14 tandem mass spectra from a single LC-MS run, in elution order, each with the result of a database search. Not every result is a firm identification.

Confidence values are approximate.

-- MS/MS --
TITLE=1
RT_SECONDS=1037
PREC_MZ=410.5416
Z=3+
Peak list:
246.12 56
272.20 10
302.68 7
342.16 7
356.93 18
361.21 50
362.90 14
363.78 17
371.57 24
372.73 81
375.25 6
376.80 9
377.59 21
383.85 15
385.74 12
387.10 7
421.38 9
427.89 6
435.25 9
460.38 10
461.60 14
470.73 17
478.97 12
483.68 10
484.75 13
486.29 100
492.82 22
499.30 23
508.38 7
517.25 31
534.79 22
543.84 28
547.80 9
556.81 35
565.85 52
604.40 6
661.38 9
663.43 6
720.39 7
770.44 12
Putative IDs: none found

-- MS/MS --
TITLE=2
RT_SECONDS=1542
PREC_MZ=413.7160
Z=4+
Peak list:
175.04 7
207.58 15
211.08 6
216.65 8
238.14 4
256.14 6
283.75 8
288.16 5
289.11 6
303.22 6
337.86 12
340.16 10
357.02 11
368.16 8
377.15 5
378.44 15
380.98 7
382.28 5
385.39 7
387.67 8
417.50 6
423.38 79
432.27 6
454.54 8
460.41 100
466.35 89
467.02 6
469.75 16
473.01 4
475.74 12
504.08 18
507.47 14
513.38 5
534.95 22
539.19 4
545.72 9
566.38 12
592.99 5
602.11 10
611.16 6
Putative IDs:
1. (fo)-NLEAQHKELEEKR - 0.75
Interpreted peaks:
- y1, 175.04
- y3++, 216.65
- b2-H2O, 238.14
- b2, 256.14
- y2, 303.22
- y5++, 337.86
- y8+++ or a3, 357.02
- b3-NH3, 368.16
- y10+++, 423.38
- y3, 432.27
- y11-H2O+++, 460.41
- y7++ or y11+++, 466.35
- y12+++, 504.08
- y8++, 534.95
- b5-H2O, 566.38

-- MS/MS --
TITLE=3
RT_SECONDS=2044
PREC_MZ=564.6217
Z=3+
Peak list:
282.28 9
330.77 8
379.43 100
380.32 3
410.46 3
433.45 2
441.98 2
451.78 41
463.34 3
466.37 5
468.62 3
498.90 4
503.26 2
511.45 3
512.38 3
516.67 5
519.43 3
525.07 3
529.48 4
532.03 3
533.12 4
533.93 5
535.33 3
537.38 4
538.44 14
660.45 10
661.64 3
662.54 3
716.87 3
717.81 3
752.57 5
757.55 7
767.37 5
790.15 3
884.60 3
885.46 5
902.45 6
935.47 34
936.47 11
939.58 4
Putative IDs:
1. (fo)-SGHLAGSEPAPPPPPPR - 0.25
2. S(fo)GHLAGSEPAPPPPPPR - 0.05
Too few site-determining ions to place the modification firmly.
Interpreted peaks (top candidate):
- y5++ or a3, 282.28
- y6++, 330.77
- y7++, 379.43
- y9++, 463.34
- y4, 466.37
- y6, 660.45
- y6 13C, 661.64
- b14++, 662.54
- y7, 757.55
- b8, 767.37
- b10, 935.47
- b10 13C, 936.47

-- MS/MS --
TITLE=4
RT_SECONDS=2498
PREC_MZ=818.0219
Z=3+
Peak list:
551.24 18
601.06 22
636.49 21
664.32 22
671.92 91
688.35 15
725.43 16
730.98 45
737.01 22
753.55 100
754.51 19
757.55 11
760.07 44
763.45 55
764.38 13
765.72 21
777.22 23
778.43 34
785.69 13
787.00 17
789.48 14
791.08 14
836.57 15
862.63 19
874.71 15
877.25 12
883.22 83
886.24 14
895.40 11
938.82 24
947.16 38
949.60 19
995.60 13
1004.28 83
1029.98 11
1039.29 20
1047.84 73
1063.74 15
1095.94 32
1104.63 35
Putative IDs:
1. (fo)-ESNSNQC(cam)VYAAHNSVVIDEC(cam)K - 0.70
2. ES(fo)NSNQC(cam)VYAAHNSVVIDEC(cam)K - 0.15
Too few site-determining ions to place the modification firmly.
Interpreted peaks (top candidate):
- y4, 551.24
- y10++, 601.06
- y11++, 636.49
- y5, 664.32
- y12++, 671.92
- b6, 688.35
- y19+++, 737.01
- y13++, 753.55
- y6, 763.45
- y6 13C, 764.38
- b14-H2O++, 787.00
- b15-H2O++, 836.57
- y7, 862.63
- y15++, 883.22
- y16++, 947.16
- y8, 949.60
- y17++, 1004.28
- y18++, 1047.84
- y9, 1063.74
- y19++, 1104.63

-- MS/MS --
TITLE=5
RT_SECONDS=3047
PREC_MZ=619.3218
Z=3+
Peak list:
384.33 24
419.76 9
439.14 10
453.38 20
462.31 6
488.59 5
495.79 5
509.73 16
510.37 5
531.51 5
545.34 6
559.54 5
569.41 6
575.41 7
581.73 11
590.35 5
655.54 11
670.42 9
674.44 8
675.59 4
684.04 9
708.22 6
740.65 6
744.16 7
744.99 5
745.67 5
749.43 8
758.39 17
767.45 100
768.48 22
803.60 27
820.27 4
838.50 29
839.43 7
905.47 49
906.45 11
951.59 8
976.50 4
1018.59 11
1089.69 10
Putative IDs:
1. IHAC(cam)LYFIAPTGHS(fo)LK - 0.30
2. IHAC(cam)LYFIAPT(fo)GHSLK - 0.05
Too few site-determining ions to place the modification firmly.
Interpreted peaks (top candidate):
- y7++, 384.33
- y8++, 419.76
- b7++, 453.38
- b8++, 509.73
- b9++, 545.34
- y5, 569.41
- y15+++, 581.73
- y6, 670.42
- y7-H2O, 749.43
- b6, 758.39
- y7, 767.45
- y7 13C, 768.48
- y14++, 803.60
- y8, 838.50
- y8 13C, 839.43
- b7, 905.47
- b7 13C, 906.45
- y9, 951.59
- b8, 1018.59
- b9, 1089.69

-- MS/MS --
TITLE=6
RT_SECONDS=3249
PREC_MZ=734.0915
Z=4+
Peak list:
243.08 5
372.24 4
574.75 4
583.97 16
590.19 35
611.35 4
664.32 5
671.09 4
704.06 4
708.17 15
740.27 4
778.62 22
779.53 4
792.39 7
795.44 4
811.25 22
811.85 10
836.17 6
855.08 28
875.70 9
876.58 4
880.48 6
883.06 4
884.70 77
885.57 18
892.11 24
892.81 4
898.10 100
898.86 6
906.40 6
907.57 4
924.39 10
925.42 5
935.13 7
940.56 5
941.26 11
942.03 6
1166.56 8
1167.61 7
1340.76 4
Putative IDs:
1. LEEMGFKDTDPDS(fo)KPFSLQETYEAK - 0.45
2. LEEMGFKDTDPDSKPFS(fo)LQETYEAK - 0.30
3. LEEMGFKDTDPDSK(fo)PFSLQETYEAK - 0.05
Too few site-determining ions to place the modification firmly.
Interpreted peaks (top candidate):
- b2, 243.08
- b3, 372.24
- b10++, 583.97
- y15+++, 590.19
- y5, 611.35
- y6, 740.27
- y13++, 778.62
- y20+++, 792.39
- b14++, 811.85
- y14++, 836.17
- y22+++, 855.08
- y15-H2O++, 875.70
- y15++, 884.70
- y23-H2O+++ or y23-NH3+++, 892.11
- y23+++, 898.10
- b10, 1166.56
- b10 13C, 1167.61

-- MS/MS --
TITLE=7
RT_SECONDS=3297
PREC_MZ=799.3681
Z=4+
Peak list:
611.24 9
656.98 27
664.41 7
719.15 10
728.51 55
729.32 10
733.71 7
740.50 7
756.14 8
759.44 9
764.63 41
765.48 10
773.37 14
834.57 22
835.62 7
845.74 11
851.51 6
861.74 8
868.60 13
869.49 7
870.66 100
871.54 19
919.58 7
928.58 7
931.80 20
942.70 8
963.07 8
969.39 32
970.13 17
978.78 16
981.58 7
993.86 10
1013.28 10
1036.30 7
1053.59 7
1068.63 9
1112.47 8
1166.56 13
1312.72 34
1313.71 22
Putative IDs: no reliable match

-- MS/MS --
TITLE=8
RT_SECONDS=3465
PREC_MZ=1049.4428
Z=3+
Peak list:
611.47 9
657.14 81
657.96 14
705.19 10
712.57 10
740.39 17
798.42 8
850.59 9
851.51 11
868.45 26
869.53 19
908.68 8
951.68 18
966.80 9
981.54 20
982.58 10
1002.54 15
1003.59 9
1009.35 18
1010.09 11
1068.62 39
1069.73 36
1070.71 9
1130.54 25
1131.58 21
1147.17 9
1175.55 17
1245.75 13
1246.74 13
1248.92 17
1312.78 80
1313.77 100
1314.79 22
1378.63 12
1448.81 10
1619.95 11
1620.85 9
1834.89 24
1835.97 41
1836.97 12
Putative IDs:
1. C(triox)KLEEM(ox)GFQDSDGDSQPFSLQETYEAK - 0.80
Interpreted peaks:
- y5, 611.47
- y11++, 657.14
- y6, 740.39
- b6, 798.42
- y15++, 850.59
- y7-NH3, 851.51
- y7, 868.45
- y17++, 951.68
- b17++, 966.80
- y8, 981.54
- y8 13C, 982.58
- b8, 1002.54
- b8 13C, 1003.59
- y18++, 1009.35
- y9, 1068.62
- b9, 1130.54
- b9 13C, 1131.58
- b10, 1245.75
- y22++, 1248.92
- y11, 1312.78
- b16, 1834.89

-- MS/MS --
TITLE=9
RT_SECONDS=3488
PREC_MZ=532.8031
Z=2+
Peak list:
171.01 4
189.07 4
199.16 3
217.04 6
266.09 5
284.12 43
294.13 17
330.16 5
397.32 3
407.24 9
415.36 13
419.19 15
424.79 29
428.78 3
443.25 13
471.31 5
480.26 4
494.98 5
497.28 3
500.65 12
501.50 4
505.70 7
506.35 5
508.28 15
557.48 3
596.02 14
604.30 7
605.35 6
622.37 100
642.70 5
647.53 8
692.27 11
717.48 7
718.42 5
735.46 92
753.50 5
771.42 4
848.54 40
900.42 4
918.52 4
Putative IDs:
1. (fo)-STLINTLFK - 0.45
2. S(fo)TLINTLFK - 0.25
3. ST(fo)LINTLFK - 0.20
Too few site-determining ions to place the modification firmly.
Interpreted peaks (top candidate):
- a2, 189.07
- b2-H2O, 199.16
- b2, 217.04
- y2, 294.13
- b3, 330.16
- y3, 407.24
- y7++, 424.79
- b4, 443.25
- y4, 508.28
- y5-H2O, 604.30
- y5, 622.37
- y6-H2O, 717.48
- y6, 735.46
- b7-H2O, 753.50
- b7, 771.42
- y7, 848.54
- b8-H2O, 900.42
- b8, 918.52

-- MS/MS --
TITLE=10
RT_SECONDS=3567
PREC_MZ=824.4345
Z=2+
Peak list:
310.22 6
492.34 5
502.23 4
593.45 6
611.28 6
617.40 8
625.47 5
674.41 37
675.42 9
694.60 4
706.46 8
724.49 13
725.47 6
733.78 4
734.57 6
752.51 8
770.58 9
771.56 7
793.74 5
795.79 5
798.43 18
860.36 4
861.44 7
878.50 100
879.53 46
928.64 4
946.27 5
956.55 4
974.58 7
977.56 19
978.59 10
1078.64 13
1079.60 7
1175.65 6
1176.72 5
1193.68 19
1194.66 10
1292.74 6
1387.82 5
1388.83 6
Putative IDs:
1. (fo)-LTIVDTVGFGDQINK - 0.50
2. LT(fo)IVDTVGFGDQINK - 0.30
Too few site-determining ions to place the modification firmly.
Interpreted peaks (top candidate):
- y4, 502.23
- y5, 617.40
- y6, 674.41
- y6 13C, 675.42
- b7-H2O, 752.51
- b7, 770.58
- y8-NH3, 861.44
- y8, 878.50
- y8 13C, 879.53
- b9-H2O, 956.55
- b9, 974.58
- y9, 977.56
- y9 13C, 978.59
- y10, 1078.64
- y10 13C, 1079.60
- y11-H2O, 1175.65
- y11-H2O 13C, 1176.72
- y11, 1193.68
- y11 13C, 1194.66
- y12, 1292.74
- y13-NH3, 1388.83

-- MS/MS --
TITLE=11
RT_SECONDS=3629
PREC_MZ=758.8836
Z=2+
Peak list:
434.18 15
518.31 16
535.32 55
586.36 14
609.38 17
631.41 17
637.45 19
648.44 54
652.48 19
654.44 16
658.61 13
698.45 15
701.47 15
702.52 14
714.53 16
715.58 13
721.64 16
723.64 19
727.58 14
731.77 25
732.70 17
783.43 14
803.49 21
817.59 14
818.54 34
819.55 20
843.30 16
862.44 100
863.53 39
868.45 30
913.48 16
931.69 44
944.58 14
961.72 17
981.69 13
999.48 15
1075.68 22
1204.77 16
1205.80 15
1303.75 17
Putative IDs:
1. (fo)-SDQNLQTALELTR - 0.65
2. S(fo)DQNLQTALELTR - 0.15
Too few site-determining ions to place the modification firmly.
Interpreted peaks (top candidate):
- y4, 518.31
- b5, 586.36
- y5, 631.41
- y12++, 701.47
- y7, 803.49
- b8-H2O, 868.45
- y8, 931.69
- b9, 999.48

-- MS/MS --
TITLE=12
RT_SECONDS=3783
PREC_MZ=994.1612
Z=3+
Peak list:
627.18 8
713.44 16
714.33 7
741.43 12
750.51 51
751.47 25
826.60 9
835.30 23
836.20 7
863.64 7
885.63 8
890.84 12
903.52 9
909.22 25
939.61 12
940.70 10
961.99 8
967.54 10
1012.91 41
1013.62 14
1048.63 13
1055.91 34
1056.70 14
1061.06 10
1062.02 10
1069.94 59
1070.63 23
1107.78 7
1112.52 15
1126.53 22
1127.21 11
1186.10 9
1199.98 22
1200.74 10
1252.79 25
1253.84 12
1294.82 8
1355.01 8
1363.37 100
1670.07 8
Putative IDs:
1. QQPTQFINPET(fo)PGYVGFANLPNQVHR - 0.30
Interpreted peaks:
- y11++, 627.18
- b6-NH3 or y19+++, 713.44
- y6, 750.51
- y6 13C, 751.47
- y15++, 835.30
- y7, 863.64
- y24+++, 909.22
- b8-H2O, 939.61
- y18++, 1012.91
- y9, 1048.63
- y19++, 1069.94
- y20++, 1126.53
- y21++, 1199.98
- y11, 1252.79
- y11 13C, 1253.84
- b11-H2O, 1294.82

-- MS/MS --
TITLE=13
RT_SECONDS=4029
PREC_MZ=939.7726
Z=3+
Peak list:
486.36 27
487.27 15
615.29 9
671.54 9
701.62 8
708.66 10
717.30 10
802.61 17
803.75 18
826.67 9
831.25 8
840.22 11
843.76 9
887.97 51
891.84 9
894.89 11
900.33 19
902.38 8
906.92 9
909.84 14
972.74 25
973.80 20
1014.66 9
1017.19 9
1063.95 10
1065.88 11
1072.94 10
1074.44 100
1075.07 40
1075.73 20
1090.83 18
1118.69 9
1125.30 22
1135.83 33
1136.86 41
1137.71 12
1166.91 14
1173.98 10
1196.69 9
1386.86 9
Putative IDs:
1. (fo)-LTVIDTPGFGDQINNENC(cam)WEPIEK - 0.30
Interpreted peaks:
- y4, 486.36
- y5, 615.29
- b6, 671.54
- y14++, 894.89
- b9, 972.74
- y18++, 1074.44
- y8, 1075.73
- b20++, 1166.91

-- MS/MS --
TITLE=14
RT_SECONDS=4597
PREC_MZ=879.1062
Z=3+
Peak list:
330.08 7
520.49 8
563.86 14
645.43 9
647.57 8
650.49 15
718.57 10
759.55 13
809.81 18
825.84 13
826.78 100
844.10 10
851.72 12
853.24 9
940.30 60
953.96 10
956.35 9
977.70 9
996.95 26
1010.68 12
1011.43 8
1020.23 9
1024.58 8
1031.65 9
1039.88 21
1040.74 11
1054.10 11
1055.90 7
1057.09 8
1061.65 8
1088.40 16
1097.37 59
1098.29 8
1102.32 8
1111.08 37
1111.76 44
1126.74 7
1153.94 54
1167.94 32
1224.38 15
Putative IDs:
1. STLINS(fo)LFLTDLYSPEYPGPSHR - 0.70
2. (fo)-STLINSLFLTDLYSPEYPGPSHR - 0.05
Too few site-determining ions to place the modification firmly.
Interpreted peaks (top candidate):
- y9++, 520.49
- y10++, 563.86
- y11++, 645.43
- y6, 650.49
- y13++, 759.55
- y14++, 809.81
- y16++, 940.30
- y17++, 996.95
- y18++, 1054.10
- b19-H2O++, 1061.65
- y19-H2O++, 1102.32
- y19++, 1111.08
- y10, 1126.74
- b21-H2O++, 1153.94
- y20++, 1167.94
- y21++, 1224.38

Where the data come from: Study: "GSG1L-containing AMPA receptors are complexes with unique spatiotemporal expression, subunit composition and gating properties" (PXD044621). The sample analysed here came from Rattus norvegicus. Experimental condition: material: brain membranes; extract: affinity purified protein complexes, in-gel tryptic digest. Protease for the digest: trypsin. Spectrometer: LTQ Orbitrap Elite. Fragments were measured at unit resolution, so match them within 0.5 m/z.